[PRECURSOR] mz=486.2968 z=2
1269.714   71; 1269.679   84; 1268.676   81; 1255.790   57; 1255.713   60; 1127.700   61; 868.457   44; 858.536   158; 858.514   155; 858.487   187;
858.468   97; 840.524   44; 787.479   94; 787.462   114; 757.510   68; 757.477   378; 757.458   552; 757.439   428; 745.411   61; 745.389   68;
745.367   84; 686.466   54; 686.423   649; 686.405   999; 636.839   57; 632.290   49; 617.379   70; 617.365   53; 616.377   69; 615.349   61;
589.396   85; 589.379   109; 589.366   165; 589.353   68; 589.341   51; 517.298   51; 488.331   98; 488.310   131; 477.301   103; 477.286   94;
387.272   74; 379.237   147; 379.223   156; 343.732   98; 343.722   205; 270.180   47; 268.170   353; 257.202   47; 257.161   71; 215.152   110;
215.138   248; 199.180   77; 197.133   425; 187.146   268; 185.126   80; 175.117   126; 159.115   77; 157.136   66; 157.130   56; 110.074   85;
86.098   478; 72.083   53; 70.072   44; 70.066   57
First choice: LTAPTTLVR (0.99)
Mods: none
Chemical formula: C43H78N12O13
Theoretical neutral mass: 970.5811 Da
Mass error: -2.1 ppm
Explained intensity: 38%
Backbone bonds with an ion: 7 of 8
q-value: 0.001
Protein match: glycerophosphodiester phosphodiesterase (SGL43_04310, A0ABN8V8Z8)
Location: 308-316
Organism: Streptomyces globisporus
Observed mass: 970.579 Da
Residues the ladder does not order: L7-V8
What each peak is: y1 = 175.117 | y3 = 387.272 | y4 = 488.310 | y5 = 589.366 | y6 = 686.423 | y7 = 757.458 | y7++ = 379.237 | y8 = 858.514 | b2 = 215.138 | y2-NH3 = 257.161 | b3-H2O = 268.170 | a2 = 187.146 | parent-H2O++ = 477.286 | imm P = 70.066 | imm V = 72.083 | imm L/I = 86.098

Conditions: Species sampled: Streptomyces globisporus. The sample: material: mycelium; setting: rhizosphere isolate of wild medicinal plants; medium: ISP-4 broth; time: 3 days growth; extract: intracellular proteins, tryptic digest. Enzymatic digestion was performed using trypsin. These spectra were measured on TripleTOF 5600.